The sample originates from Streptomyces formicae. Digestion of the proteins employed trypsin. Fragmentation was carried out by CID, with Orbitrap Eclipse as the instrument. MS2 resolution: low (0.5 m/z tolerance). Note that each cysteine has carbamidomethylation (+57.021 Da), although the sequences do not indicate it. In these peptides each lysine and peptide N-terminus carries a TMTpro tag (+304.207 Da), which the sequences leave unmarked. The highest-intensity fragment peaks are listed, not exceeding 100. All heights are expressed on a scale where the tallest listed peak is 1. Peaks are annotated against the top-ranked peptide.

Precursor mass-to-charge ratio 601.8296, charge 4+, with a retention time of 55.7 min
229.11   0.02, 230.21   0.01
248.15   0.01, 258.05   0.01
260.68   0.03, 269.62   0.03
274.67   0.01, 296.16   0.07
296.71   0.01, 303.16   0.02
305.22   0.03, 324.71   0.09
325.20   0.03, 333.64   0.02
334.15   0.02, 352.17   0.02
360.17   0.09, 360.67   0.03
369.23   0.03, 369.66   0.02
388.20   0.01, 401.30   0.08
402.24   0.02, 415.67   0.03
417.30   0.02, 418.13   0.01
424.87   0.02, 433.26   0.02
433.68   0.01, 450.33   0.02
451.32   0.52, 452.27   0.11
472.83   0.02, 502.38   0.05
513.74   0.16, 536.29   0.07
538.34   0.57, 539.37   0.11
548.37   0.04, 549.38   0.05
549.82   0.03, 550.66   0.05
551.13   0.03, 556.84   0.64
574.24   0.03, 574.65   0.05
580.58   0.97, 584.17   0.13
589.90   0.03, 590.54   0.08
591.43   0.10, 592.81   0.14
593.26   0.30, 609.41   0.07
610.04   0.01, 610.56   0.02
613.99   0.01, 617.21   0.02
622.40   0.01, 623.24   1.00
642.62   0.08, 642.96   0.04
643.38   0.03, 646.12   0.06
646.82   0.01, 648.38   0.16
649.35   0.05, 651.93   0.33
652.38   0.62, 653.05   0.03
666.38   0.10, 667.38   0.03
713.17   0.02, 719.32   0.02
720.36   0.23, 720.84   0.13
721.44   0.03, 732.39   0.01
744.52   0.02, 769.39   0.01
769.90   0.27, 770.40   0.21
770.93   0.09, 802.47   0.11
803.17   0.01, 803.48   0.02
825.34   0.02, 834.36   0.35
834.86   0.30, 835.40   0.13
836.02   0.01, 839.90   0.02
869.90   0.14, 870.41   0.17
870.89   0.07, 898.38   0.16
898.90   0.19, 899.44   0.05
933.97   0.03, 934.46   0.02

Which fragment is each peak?
451.32: y1+
452.27: y1+ isotope
538.34: y2+
539.37: y2+ isotope
591.43: y3-H2O+
609.41: y3+
648.38: y4-H2O+
666.38: y4+
667.38: y4+ isotope
720.84: b11++
769.90: b12++
834.36: b13++
870.41: b14++
898.90: b15++
933.97: b16++

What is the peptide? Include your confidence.
  IENATEGHSPVVEAGASK (confidence 99%)

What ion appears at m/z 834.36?
m/z 834.36 represents b13++, namely the first 13 residues (IENATEGHSPVVE), charge 2+.

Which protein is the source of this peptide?
Cytochrome (KY5_6931, A0A291QJP6), residues 492 to 509.

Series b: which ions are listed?
b11, b12, b13, b14, b15 and b16.